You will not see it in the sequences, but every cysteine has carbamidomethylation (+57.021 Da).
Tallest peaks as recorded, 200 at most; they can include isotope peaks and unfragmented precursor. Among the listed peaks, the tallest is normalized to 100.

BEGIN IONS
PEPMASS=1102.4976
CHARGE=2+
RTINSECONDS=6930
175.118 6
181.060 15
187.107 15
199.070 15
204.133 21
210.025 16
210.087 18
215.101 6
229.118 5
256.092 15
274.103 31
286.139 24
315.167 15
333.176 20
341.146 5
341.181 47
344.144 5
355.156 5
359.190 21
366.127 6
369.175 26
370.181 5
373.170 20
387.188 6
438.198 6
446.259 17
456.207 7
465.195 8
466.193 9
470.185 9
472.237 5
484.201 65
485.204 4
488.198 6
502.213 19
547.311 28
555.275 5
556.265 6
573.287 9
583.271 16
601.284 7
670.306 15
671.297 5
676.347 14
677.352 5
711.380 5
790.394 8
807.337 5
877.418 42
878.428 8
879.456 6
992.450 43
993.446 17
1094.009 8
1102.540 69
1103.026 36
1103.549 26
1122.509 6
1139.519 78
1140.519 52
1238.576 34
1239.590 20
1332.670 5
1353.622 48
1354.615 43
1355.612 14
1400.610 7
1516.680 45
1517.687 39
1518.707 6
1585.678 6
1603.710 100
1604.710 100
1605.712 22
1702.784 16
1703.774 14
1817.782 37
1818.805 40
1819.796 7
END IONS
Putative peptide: ESGIDVSYDVFDSNETLEGK
Estimated probability: 0.99
Error: +0.1 ppm
Intensity explained: 75%
Bond coverage: 16 of 19
Neutral mass: 2202.981 Da
Order taken from the database: E1-G3, G19-K20
What each peak is: y14 iso1 (1604.710), y14 (1603.710), y10 (1139.519), b5-H2O (484.201), y10 iso1 (1140.519), y12 (1353.622), y13 (1516.680), y9 (992.450), y12 iso1 (1354.615), y8 (877.418), y13 iso1 (1517.687), y16 (1817.782), y11 (1238.576), b3 (274.103), y5 (547.311), b4-H2O (369.175), int GID (286.139), y14 iso2 (1605.712), a4 (359.190), y2 (204.133), y3 (333.176), int SGID (373.170), b5 (502.213), y4 (446.259), y9 iso1 (993.446), y15 (1702.784), b6-H2O (583.271), y2-NH3 (187.107), b2-H2O (199.070), b3-H2O (256.092), b7-H2O (670.306), y3-H2O (315.167), y15 iso1 (1703.774), y12 iso2 (1355.612), y6 (676.347), a6 (573.287), y7 (790.394), y8 iso1 (878.428), int DVSY (465.195), b6 (601.284), b4 (387.188), y10-NH3 (1122.509), int SYD (366.127), y14-H2O (1585.678), int DV (215.101), int ID (229.118), b4-H2O iso1 (370.181), y6 iso1 (677.352), b5-H2O iso1 (485.204)

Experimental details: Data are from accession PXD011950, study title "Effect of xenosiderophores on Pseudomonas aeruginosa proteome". The sample originates from Pseudomonas aeruginosa PAO1. The proteins underwent trypsin digestion. Spectra from Q Exactive.